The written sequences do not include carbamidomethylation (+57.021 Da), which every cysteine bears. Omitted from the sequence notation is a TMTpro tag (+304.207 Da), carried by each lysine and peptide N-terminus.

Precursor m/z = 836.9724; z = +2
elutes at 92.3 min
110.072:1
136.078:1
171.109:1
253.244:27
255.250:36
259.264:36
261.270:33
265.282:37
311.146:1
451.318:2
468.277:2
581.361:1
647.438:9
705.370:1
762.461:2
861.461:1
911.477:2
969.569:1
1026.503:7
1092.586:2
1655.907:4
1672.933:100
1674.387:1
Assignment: YLGGTDDPVK
ID confidence: 0.90
Formula: C63[13C]14H123N13[15N]4O23; Theoretical neutral mass: 1671.9329 Da; Matched intensity: 42%; Backbone bonds with an ion: 5 of 9; Observed mass: 1671.930 Da; Residues the ladder does not order: G3-D6, P8-V9
Peak annotations:
110.072:1 n/a
136.078:1 Imm-Y
171.109:1 n/a
253.244:27 n/a
255.250:36 n/a
259.264:36 n/a
261.270:33 n/a
265.282:37 n/a
311.146:1 n/a
451.318:2 y1+
468.277:2 b1+
581.361:1 b2+
647.438:9 y3+
705.370:1 n/a
762.461:2 y4+
861.461:1 n/a
911.477:2 b6+
969.569:1 n/a
1026.503:7 b7+
1092.586:2 y8+
1655.907:4 n/a
1672.933:100 p+
1674.387:1 n/a

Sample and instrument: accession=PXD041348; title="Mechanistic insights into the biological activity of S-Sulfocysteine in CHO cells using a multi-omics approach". Source organism: Cricetulus griseus. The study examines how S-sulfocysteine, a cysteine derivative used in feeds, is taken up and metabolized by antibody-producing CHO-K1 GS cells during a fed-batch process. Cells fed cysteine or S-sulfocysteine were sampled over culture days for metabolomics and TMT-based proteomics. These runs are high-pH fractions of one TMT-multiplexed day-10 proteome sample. Conditions of this sample: run type: fraction series; strain: CHO-K1 GS; material: cells; extract: tryptic peptides, high pH reversed-phase fraction; fraction: fraction 2. The proteins were cleaved with trypsin. Note that the instrument was timsTOF Pro.